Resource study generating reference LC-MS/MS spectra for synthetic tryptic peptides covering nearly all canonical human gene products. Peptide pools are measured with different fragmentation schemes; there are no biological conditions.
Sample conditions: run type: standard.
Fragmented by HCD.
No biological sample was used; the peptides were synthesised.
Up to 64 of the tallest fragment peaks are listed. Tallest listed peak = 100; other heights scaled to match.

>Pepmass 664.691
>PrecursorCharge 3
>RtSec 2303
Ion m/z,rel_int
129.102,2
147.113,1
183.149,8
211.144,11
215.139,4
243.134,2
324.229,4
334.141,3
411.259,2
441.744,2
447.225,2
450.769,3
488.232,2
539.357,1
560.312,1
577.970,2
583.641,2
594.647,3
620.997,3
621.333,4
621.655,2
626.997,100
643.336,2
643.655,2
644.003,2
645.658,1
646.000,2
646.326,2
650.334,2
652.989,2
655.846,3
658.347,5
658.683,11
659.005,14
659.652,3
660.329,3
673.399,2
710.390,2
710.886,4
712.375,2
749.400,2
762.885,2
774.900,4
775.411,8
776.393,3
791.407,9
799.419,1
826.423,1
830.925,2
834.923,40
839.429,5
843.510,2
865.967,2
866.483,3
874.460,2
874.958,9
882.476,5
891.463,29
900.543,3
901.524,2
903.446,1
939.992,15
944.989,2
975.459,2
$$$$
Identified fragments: y1 +K = 147.113, y4 +ERQ = 560.312, y5 +I = 673.399, y7 +GL = 843.510, y8 +G = 900.543, y8^2+ = 450.769, y12^2+ = 712.375, y13^2+ +T = 762.885, y14^2+ +G = 791.407, y15^2+ +S = 834.923, y16^2+ +I = 891.463, y16^3+ = 594.647, y17^2+ +P = 939.992, y17^3+ = 626.997, b2 +IP = 211.144, b3 +I = 324.229, b4 +S = 411.259, y1-18 = 129.102, y15-17^2+ = 826.423, b9-18 = 975.459, a2 = 183.149, precursor-18^3+ = 658.683, precursor-17^3+ = 659.005, int IE-28 = 215.139, int IE = 243.134
Proposed sequence: IPISGTC(+57.02)YTVGGLIERQK
Confidence in the match: very high
Modifications: carbamidomethylation on C7 | Elemental formula: C87H146N24O27S | Backbone bonds with an ion: 11 of 17